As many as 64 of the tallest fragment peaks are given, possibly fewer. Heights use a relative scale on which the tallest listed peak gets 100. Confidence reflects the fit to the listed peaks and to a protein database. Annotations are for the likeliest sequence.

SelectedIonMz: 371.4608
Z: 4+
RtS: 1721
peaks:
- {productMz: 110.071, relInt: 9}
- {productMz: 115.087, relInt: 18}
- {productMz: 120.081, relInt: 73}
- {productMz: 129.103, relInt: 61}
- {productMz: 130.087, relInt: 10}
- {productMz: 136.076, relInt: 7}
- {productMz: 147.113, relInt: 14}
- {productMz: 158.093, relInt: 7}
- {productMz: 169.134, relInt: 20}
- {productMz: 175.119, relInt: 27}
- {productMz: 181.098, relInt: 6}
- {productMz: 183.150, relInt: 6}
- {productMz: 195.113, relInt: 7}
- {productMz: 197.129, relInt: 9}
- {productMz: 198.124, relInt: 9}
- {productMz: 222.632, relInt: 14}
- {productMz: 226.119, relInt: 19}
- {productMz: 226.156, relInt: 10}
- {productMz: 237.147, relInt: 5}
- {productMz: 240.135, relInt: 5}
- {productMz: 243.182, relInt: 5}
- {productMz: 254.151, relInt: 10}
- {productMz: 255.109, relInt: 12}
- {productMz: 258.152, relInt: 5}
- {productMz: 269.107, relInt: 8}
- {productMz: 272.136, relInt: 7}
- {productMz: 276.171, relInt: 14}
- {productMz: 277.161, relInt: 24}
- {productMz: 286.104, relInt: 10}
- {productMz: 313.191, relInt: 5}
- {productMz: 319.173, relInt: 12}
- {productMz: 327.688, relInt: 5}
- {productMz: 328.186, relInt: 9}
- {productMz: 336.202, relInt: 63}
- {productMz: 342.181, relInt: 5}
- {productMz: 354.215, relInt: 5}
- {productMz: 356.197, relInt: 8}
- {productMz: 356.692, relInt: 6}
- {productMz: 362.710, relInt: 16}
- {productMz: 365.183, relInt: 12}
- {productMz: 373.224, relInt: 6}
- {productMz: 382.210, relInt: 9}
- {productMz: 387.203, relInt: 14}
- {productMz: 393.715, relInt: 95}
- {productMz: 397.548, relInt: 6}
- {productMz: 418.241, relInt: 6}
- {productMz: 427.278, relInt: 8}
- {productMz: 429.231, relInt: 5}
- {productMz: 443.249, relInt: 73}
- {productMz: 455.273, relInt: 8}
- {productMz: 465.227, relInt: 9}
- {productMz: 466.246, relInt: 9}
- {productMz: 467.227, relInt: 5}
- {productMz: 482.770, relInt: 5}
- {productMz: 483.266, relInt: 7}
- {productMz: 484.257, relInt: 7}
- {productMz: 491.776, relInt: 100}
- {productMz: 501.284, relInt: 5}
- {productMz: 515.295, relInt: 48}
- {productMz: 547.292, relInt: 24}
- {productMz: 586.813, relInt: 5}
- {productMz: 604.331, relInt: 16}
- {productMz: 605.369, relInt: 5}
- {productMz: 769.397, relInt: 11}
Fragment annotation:
| m/z | ion |
|---|---|
| 175.119 | y1 +R |
| 319.173 | y3 +GS |
| 418.241 | y4 +V |
| 515.295 | y5 +P |
| 258.152 | y5++ |
| 336.202 | y6++ +R |
| 393.715 | y7++ +D |
| 443.249 | y8++ +V |
| 491.776 | y9++ +P |
| 328.186 | y9+++ |
| 604.331 | y11++ +PQ |
| 276.171 | b2 +FK |
| 373.224 | b3 +P |
| 501.284 | b4 +Q |
| 158.093 | y1-NH3 |
| 327.688 | y6-NH3++ |
| 769.397 | y7-NH3 |
| 482.770 | y9-H2O++ |
| 547.292 | y10-NH3++ |
| 356.197 | b3-NH3 |
| 484.257 | b4-NH3 |
| 169.134 | internal PV-CO |
| 197.129 | internal PV |
| 198.124 | internal PQ-CO |
| 226.119 | internal PQ |
| 226.156 | internal KP |
| 254.151 | internal PVG |
| 272.136 | internal DR |
| 354.215 | internal KPQ |
| 120.081 | imm. F |
Peptide call: FKPQPVDRPVGSR
Conf.: 0.98
Mods: none | Formula: C66H107N21O18 | Theoretical neutral mass: 1481.8103 Da | Precursor error: +2.6 ppm | Share of listed intensity explained: 67% | Bonds covered: 10 of 12 | Protein's organism: Homo sapiens | Order not shown by the fragments: F1-K2, G11-S12

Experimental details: Sample origin: Homo sapiens. Fragmentation was done with HCD.